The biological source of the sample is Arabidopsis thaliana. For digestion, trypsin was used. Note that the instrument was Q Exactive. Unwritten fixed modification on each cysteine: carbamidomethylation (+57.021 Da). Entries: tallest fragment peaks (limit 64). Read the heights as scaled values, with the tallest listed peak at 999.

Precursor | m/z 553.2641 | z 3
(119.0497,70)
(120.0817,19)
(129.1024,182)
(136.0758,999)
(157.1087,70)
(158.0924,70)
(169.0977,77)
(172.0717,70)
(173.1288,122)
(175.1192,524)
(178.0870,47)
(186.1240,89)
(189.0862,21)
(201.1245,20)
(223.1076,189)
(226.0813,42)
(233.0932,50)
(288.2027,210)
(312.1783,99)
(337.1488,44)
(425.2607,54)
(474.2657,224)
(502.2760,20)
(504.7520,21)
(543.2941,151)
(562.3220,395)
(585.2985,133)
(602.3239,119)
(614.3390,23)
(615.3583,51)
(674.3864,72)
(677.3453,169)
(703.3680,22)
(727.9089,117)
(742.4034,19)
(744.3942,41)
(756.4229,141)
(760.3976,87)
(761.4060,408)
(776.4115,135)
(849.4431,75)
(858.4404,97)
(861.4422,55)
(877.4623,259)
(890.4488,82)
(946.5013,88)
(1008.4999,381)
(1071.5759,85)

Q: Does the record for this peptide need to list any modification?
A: No reportable modification.

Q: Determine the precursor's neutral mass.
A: Neutral mass: 1656.770 Da; formula: (m/z − 1.00728) × 3.

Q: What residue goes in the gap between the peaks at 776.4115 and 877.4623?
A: Gap: 101.0508 | Match: threonine (T) | Residue mass: 101.0477

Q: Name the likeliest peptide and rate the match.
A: YSENGVMTVDHLHR - 99%

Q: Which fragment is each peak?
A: Imm-Y 136.0758; y1-H2O 157.1087; y1-NH3 158.0924; int(NG) 172.0717; int(TV-CO) 173.1288; y1 175.1192; int(TV) 201.1245; a2 223.1076; b2-H2O 233.0932; y2 312.1783; y3 425.2607; y8^2 504.7520; y4 562.3220; y5 677.3453; y6 776.4115; y7 877.4623; y8 1008.4999
Likely also present: M[Oxidation]GNLRPLTGTQGEIR (3+, m/z 553.63): y2 288.2027; y4 474.2657; y5 602.3239; y6 703.3680; y7 760.3976; y8 861.4422; y10 1071.5759